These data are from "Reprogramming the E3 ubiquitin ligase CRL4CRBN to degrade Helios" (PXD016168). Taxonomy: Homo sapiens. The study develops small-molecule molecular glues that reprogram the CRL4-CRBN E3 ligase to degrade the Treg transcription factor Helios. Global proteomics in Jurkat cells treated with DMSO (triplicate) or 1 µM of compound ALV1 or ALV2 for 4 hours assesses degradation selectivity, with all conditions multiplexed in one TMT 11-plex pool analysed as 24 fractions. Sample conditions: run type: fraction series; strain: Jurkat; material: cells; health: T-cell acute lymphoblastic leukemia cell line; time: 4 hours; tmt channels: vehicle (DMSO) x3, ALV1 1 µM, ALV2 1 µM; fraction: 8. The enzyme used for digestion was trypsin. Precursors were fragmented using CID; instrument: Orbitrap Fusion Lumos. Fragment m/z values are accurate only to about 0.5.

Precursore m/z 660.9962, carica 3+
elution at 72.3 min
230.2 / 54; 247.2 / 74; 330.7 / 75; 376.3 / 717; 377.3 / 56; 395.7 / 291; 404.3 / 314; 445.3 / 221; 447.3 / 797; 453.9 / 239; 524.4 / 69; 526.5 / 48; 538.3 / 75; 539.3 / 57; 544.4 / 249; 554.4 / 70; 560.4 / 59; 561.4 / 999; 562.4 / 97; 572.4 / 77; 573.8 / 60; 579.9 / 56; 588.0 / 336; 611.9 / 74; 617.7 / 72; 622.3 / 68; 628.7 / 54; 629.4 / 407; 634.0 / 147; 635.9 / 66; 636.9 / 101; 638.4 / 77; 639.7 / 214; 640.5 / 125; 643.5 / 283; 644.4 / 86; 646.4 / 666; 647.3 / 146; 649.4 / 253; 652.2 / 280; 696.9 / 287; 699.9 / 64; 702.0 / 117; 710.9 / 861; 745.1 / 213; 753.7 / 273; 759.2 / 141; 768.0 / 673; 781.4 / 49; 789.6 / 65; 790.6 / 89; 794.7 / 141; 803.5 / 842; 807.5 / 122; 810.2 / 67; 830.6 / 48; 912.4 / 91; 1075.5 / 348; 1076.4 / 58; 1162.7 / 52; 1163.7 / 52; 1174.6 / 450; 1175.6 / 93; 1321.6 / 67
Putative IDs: {"SDC[Carbamidomethyl]LGEHLYVM[Oxidation]VNAK[TMT6plex]": "99%"}
Formula: C82[13C]4H138N21[15N]O27S2
Error: +1.0 ppm
Explained intensity: 66%
Bonds covered: 9 of 14
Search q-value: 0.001
Protein's organism: Homo sapiens
Precursor neutral mass: 1979.967 Da
Order taken from the database: S1-C3, G5-L8
Explained peaks: y(4) 2+ 330.7, y(1) 376.3, y(1) isotope 377.3, y(5) 2+ 404.3, y(2) 447.3, y(6) 2+ 453.9, b(9) 2+ 538.3, y(3)-NH3 544.4, y(3) 561.4, y(3) isotope 562.4, b(10) 2+ 588.0, y(4)-NH3 643.5, y(4)-NH3 isotope 644.4, b(12)-H2O 2+ 702.0, b(12) 2+ 710.9, y(11) 2+ 753.7, b(13)-H2O 2+ 759.2, b(13) 2+ 768.0, b(7)-H2O 781.4, y(5)-H2O 789.6, y(5)-NH3 790.6, b(14)-H2O 2+ 794.7, b(14) 2+ 803.5, y(5) 807.5, y(12) 2+ 810.2, b(8) 912.4, b(9) 1075.5, b(9) isotope 1076.4, b(10) 1174.6, b(10) isotope 1175.6, b(11) 1321.6